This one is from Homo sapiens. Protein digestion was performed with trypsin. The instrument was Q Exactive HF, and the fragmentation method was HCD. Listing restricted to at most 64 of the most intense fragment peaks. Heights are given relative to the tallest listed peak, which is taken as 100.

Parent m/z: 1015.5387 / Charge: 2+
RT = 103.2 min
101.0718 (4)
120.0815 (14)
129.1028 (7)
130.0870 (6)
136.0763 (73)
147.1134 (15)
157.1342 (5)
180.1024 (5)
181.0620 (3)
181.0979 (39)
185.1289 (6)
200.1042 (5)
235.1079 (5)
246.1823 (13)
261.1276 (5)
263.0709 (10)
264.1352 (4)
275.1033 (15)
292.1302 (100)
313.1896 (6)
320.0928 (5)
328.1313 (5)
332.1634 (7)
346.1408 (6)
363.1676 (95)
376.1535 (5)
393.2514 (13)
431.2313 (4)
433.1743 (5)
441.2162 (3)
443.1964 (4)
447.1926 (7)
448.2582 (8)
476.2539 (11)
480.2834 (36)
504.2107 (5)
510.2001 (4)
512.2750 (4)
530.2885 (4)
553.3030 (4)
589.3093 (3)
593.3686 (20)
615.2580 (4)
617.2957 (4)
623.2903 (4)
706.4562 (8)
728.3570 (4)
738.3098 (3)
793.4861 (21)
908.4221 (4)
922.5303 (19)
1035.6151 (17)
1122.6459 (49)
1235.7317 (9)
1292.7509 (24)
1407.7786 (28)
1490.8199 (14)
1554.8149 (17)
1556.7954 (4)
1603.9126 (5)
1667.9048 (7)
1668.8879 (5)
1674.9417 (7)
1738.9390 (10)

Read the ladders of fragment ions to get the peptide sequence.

With a charge of 2+, the precursor at m/z 1015.5387 amounts to 2029.063 Da as a neutral molecule.

Reading from the C-terminal end, the y series starts at water plus a proton (19.018):
y1 147.1134: +128.0956 = K
y2 246.1823: +99.0689 = V
y3 393.2514: +147.0691 = F
y4 480.2834: +87.0320 = S
y5 593.3686: +113.0852 = L/I
y6 706.4562: +113.0876 = L/I
y7 793.4861: +87.0299 = S
y8 922.5303: +129.0442 = E
y9 1035.6151: +113.0848 = L/I
y10 1122.6459: +87.0308 = S
y11 1235.7317: +113.0858 = L/I
y12 1292.7509: +57.0192 = G
y13 1407.7786: +115.0277 = D
y14 1554.8149: +147.0363 = M(+15.99)
y15 1667.9048: +113.0899 = L/I
y16 1738.9390: +71.0342 = A
From the last y ion up to MH+: 291.13 = maybe Q + Y; order not shown

Start at 1.007 (a proton) and follow the b series from the N-terminus:
b2 292.1302: +291.1229 = maybe Q + Y; order not shown
b3 363.1676: +71.0374 = A
b4 476.2539: +113.0863 = L/I
b5 623.2903: +147.0364 = M(+15.99)
b6 738.3098: +115.0195 = D
b8 908.4221: +170.1123 = maybe A + V, or G + L/I; order not shown

So far the sequence reads [291.1229 Da]ALM[Oxidation]DGLSLESLLSFVK, with masses in place of the unread parts. L is written for L/I.

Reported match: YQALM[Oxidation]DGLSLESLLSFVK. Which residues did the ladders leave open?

The gap of 291.1229 is YQ, calculated 291.122.
Peptide mass: 2029.044 Da (calculated).

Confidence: 0.99
Explained peaks: b2 (292.13), b3 (363.17), imm. Y (136.08), y10 (1122.65), y4 (480.28), y13 (1407.78), y12 (1292.75), y7 (793.49), y5 (593.37), y8 (922.53), y9 (1035.62), y14 (1554.81), y1 (147.11), b2-17 (275.10), y14-64 (1490.82), imm. F (120.08), y2 (246.18), y3 (393.25), b4 (476.25), internal M[Oxidation]D (263.07), y16 (1738.94), y11 (1235.73), a4 (448.26), y6 (706.46), y1-18 (129.10), y15 (1667.90), internal ALM[Oxidation] (332.16), y16-64 (1674.94), internal ALM[Oxidation]D (447.19), y1-17 (130.09), internal QAL (313.19), b3-17 (346.14), internal AL (185.13), internal M[Oxidation]DG (320.09), internal LM[Oxidation]DG (433.17), internal SF (235.11), internal LM[Oxidation]D (376.15), internal LM[Oxidation] (261.13), internal QA (200.10), internal AL-28 (157.13), imm. Q (101.07), b5 (623.29), a2 (264.14), b8 (908.42), b6 (738.31)